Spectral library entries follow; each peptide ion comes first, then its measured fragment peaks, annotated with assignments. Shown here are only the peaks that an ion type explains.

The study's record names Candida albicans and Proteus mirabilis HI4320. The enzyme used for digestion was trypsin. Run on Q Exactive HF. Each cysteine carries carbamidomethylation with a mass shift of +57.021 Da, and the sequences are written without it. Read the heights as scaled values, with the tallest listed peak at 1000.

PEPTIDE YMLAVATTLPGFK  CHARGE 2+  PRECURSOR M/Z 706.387
120.081, 155 imm. F / 129.103, 123 y1-18 / 130.086, 77 y1-17 / 136.076, 411 imm. Y
143.118, 67 internal-AV-28 / 147.113, 123 y1 / 155.082, 155 internal-PG / 171.113, 99 internal-AV
183.150, 142 internal-LP-28 / 211.144, 133 internal-LP / 217.137, 61 internal-ML-28 / 245.132, 66 internal-ML
267.116, 712 a2 / 284.197, 70 internal-LAV / 294.182, 114 y2 / 295.111, 403 b2
302.151, 139 internal-PGF / 316.170, 90 internal-MLA / 351.202, 118 y3 / 408.190, 119 b3
448.255, 1000 y4 / 479.232, 64 b4 / 561.341, 94 y5 / 763.439, 88 y7
834.474, 115 y8
Estimated probability: 99%

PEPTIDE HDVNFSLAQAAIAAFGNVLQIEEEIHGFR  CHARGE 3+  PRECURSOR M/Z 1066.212
120.081, 802 imm. F / 175.119, 333 y1 / 185.129, 321 internal-LA / 200.103, 579 internal-AQ
253.093, 771 b2 / 256.166, 315 internal-AAI / 271.140, 524 internal-AQA / 313.186, 239 internal-LAQ
319.140, 246 internal-FGN / 352.164, 233 b3 / 379.207, 759 y3 / 442.717, 370 b8(2+)
466.203, 343 b4 / 516.269, 807 y4 / 542.265, 448 b10(2+) / 577.782, 355 b11(2+)
613.274, 345 b5 / 629.354, 420 y5 / 682.297, 252 b6-18 / 700.306, 404 b6
758.393, 283 y6 / 795.380, 292 b7-18 / 813.387, 565 b7 / 884.427, 440 b8
887.439, 391 y7 / 1012.485, 355 b9 / 1016.479, 752 y8 / 1083.515, 408 b10
1129.558, 778 y9 / 1154.558, 780 b11 / 1257.617, 507 y10 / 1267.631, 277 b12
1338.663, 255 b13 / 1370.703, 1000 y11 / 1583.796, 229 y13 / 1640.843, 399 y14
Estimated probability: 99%